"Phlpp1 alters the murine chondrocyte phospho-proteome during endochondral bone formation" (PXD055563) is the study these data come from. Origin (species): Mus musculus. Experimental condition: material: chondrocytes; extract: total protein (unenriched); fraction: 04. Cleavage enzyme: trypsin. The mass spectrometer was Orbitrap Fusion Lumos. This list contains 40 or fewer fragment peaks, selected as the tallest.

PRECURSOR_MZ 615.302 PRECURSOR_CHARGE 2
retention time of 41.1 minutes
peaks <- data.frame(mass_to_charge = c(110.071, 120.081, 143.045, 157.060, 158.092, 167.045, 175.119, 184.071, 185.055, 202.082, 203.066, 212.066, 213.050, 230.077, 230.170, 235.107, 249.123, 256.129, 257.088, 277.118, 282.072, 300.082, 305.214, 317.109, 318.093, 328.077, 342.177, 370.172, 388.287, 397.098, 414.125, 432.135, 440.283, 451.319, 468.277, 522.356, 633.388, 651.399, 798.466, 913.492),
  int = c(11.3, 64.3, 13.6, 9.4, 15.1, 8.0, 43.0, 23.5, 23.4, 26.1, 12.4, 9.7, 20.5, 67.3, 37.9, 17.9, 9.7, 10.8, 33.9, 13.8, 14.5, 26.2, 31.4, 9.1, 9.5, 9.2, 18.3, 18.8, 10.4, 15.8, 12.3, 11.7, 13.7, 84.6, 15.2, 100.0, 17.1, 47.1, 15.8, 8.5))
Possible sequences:
1. NDSDFEAK[TMTpro], probability 0.99
Modifications: a TMTpro tag on K8 | Calculated monoisotopic mass: 1228.5896 Da | Cleavages seen: 6 of 7 | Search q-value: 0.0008 | Protein: Ubiquitin-associated protein 2 (Ubap2, Q91VX2) | Position in protein: 49-56 | Species: Mus musculus | Order not shown by the fragments: N1-D2
Matched peaks:
- imm. F, 120.08
- int(DS-H2O), 185.06
- a2+, 202.08
- int(DS), 203.07
- b2-H2O+, 212.07
- b2-NH3+, 213.05
- b2+, 230.08
- int(FE-CO), 249.12
- int(FE), 277.12
- b3-NH3+, 300.08
- cleaved tag, 305.21
- b3+, 317.11
- int(DSD), 318.09
- b4-H2O+, 414.13
- b4+, 432.14
- y1+, 451.32
- y2+, 522.36
- y3-H2O+, 633.39
- y3+, 651.40
- y4+, 798.47
- y5+, 913.49